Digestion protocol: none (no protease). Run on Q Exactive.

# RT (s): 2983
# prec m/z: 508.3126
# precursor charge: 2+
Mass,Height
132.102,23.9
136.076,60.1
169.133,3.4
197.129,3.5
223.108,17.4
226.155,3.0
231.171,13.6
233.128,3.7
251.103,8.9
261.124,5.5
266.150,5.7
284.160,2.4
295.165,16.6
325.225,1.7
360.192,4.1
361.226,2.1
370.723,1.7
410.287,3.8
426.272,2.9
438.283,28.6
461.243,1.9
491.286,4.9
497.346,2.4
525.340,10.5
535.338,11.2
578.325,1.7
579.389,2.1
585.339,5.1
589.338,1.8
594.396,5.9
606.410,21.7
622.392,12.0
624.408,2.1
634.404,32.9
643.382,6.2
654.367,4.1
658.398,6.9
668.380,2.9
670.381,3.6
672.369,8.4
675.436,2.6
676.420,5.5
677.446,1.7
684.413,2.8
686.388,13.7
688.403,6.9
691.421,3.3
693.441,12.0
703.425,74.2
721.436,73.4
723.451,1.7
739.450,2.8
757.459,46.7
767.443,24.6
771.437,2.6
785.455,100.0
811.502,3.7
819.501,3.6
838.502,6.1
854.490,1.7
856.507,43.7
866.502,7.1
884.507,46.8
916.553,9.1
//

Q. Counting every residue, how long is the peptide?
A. 9 residues long.

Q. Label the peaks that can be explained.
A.
ion	m/z
y1 +L	132.102
y2 +V	231.171
y4 +PY	491.286
y7 +KSL	819.501
y8 +P	916.553
b2 +VP	197.129
b3 +K	325.225
b5 +SL	525.340
b6 +P	622.392
b7 +Y	785.455
b7-H2O	767.443
a2	169.133
a5	497.346
a6	594.396
a7	757.459
internal-PYV	360.192
internal-PKSL	426.272
internal-SLPY	461.243
internal-PKSLPY	686.388
imm(Y)	136.076

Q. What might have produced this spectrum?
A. VPKSLPYVL
Assignment confidence: 0.99
Other contenders: none found
Probably co-isolated: RPALPVSYL/2 at m/z 508.30, with y2 295.165, b4 438.283, b5 535.338, b6 634.404, b7 721.436